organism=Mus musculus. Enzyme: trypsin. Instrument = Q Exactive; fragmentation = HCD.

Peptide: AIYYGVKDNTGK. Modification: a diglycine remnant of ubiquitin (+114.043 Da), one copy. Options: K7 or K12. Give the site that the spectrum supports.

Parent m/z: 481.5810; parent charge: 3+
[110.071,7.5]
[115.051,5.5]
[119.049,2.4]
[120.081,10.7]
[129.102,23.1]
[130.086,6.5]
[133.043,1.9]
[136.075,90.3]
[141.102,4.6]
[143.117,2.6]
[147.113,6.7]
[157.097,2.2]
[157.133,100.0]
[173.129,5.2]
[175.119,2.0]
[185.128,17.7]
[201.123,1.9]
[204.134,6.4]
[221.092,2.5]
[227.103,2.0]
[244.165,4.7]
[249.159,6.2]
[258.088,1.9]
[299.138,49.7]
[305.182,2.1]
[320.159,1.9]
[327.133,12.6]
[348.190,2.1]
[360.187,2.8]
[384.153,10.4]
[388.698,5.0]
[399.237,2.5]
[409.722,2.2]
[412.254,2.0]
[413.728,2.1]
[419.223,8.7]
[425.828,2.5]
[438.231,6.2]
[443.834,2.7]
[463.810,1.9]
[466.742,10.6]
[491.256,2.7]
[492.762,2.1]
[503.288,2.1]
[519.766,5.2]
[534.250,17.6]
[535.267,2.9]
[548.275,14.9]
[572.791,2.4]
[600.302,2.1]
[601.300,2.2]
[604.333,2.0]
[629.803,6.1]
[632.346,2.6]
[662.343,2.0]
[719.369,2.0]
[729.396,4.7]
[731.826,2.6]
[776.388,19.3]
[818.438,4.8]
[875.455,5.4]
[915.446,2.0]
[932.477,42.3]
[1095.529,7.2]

The evidence from y1 at 147.113, y2 at 204.134 and y5 at 534.250 fits K7 and not K12. Site = K7; peptide = AIYYGVK[+114.0429]DNTGK.

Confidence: very strong
Peak labels: y1-H2O 129.102 | y1-NH3 130.086 | Imm-Y 136.075 | y1 147.113 | internal GV 157.097 | a2 157.133 | b2 185.128 | y2 204.134 | internal YG 221.092 | internal YY-CO 299.138 | y3 305.182 | internal YGV 320.159 | internal YY 327.133 | b3 348.190 | internal YYG 384.153 | y6++ 388.698 | internal GVK[+114.0429] 399.237 | y4 419.223 | y7++ 438.231 | y8++ 466.742 | y5 534.250 | y9++ 548.275 | y10++ 629.803 | y6 776.388 | y7 875.455 | y8-NH3 915.446 | y8 932.477